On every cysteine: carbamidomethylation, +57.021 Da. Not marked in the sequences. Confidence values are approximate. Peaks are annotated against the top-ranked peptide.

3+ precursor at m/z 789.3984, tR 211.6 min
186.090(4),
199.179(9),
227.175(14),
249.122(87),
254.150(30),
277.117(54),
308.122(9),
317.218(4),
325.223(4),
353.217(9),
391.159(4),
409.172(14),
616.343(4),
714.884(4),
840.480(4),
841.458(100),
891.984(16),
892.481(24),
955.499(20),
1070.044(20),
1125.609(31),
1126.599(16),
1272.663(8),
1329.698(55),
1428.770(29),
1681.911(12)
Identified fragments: 317.218 [y3]; 840.480 [y8]; 955.499 [y9]; 1125.609 [y11]; 1272.663 [y12]; 1329.698 [y13]; 1428.770 [y14]; 714.884 [y14^2]; 1681.911 [y17]; 841.458 [y17^2]; 891.984 [y18^2]; 277.117 [b2]; 249.122 [a2]; 254.150 [internal PGV]; 308.122 [internal SGY]; 353.217 [internal PGVV]; 409.172 [internal SGYT]; 892.481 [y18^2+i]
Leading candidate: FESGYTPGVVGFGLDAHAMLGLK - fairly confident, 90%
Modifications: none
Formula: C109H164N26O31S
Monoisotopic mass: 2365.1777 Da
Source protein: Histidine-specific outer membrane porin D (opdC, Q88PP9)
Position in protein: 70-92
Precursor neutral mass: 2365.173 Da

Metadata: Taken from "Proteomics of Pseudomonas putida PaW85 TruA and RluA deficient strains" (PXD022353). Sample source (organism): Pseudomonas putida KT2440. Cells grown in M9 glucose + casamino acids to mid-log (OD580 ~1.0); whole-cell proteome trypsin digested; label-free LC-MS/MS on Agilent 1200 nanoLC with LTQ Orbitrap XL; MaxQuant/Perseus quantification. Experimental condition: strain: PaW85 (KT2440 isogenic); material: whole cells; genotype: wild type; medium: M9 glucose + casamino acids; time: mid-log phase. Digestion enzyme: trypsin. Spectrometer: LTQ Orbitrap XL.